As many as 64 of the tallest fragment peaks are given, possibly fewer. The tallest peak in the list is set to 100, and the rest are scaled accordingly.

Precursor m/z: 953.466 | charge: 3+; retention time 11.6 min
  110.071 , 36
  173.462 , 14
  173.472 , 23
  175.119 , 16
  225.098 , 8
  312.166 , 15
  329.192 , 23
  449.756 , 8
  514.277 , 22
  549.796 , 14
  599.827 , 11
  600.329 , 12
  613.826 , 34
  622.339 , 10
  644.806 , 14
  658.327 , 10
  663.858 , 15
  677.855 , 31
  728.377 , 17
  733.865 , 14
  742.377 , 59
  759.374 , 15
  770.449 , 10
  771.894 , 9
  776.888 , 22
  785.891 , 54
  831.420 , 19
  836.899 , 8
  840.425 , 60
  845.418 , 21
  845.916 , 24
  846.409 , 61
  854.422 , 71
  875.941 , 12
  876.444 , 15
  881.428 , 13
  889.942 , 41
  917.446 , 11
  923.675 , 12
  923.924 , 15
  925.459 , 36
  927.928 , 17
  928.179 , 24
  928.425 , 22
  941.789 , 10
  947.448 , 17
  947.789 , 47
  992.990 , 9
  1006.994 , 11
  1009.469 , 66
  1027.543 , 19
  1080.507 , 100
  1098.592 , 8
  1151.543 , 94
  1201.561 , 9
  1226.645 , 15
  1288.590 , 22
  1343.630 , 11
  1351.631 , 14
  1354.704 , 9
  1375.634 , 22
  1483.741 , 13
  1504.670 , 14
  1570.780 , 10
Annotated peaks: 175.12: y1; 329.19: y3; 658.33: y6; 759.37: y7; 846.41: y8; 1009.47: y9; 1080.51: y10; 1151.54: y11; 644.81: y12^2+; 1375.63: y13; 1504.67: y14; 770.45: b4; 449.76: b5^2+; 1027.54: b6; 514.28: b6^2+; 1098.59: b7; 549.80: b7^2+; 1226.65: b8; 613.83: b8^2+; 1354.70: b9; 677.86: b9^2+; 1483.74: b10; 742.38: b10^2+; 1570.78: b11; 785.89: b11^2+; 854.42: b12^2+; 889.94: b13^2+; 925.46: b14^2+; 1006.99: b15^2+; 1201.56: b19^2+; 312.17: y3-17; 733.87: b10-17^2+; 776.89: b11-18^2+; 845.42: b12-18^2+; 845.92: b12-17^2+; 881.43: b13-17^2+; 947.79: precursor-17^3+; 225.10: int SH; 110.07: immonium H
Proposed peptide: (tmt)-RQQQQEAQQESHAAYSTSNQPGR - 99%
PTMs: a TMT 6/10/11-plex tag on the N-terminus
Chemical formula: C113[13C]4H185N40[15N]O43
Calculated mass: 2857.3654 Da
Cleavages seen: 17 of 22
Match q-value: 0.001
Protein: PSP1 C-terminal domain-containing protein (CTHT_0002170, G0RZ95)
Position in protein: 754-776
Protein's organism: Chaetomium thermophilum

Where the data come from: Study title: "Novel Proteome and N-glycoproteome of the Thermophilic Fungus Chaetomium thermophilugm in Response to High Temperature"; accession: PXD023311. Organism: Thermochaetoides thermophila. The sample: strain: CGMCC 3.17990; material: mycelium; medium: CCM medium; time: 3 days growth; temperature: 30, 50 and 55 °C mixed in one TMT set; fraction: 1. Enzyme: trypsin. Fragmentation was carried out by HCD, with Q Exactive Plus as the instrument.